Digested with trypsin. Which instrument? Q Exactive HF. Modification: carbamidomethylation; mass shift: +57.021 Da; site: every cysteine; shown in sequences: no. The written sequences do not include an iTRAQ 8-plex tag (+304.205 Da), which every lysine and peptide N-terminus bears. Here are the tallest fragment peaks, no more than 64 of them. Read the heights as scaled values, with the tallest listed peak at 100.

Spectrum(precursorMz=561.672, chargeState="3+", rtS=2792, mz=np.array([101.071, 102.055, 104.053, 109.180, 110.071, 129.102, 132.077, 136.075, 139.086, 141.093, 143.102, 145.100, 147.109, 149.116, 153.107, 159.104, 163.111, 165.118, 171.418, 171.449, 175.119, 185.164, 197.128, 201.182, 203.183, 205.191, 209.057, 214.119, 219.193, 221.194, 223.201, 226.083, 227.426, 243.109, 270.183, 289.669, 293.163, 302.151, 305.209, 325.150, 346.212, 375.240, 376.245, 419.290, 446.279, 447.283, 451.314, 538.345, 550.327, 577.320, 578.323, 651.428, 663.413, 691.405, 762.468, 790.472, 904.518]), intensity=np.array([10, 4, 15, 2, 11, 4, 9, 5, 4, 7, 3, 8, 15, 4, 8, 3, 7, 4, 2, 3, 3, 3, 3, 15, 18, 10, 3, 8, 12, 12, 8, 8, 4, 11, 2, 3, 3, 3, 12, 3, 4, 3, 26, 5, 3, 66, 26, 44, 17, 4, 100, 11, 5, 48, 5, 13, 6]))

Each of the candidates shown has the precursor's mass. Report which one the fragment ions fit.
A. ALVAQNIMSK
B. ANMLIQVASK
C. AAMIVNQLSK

C fits best. Ion matches (b and y): 3 for A, 3 for B and 9 for C.

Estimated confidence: firm, 99%
Peak assignments: imm(Q) 101.071; imm(M) 104.053; internal-NQ 243.109; cleaved tag 305.209; b1 376.245; a2 419.290; b2 447.283; y1 451.314; y2 538.345; a3 550.327; b3 578.323; y3 651.428; a4 663.413; b4 691.405; b5 790.472; b6 904.518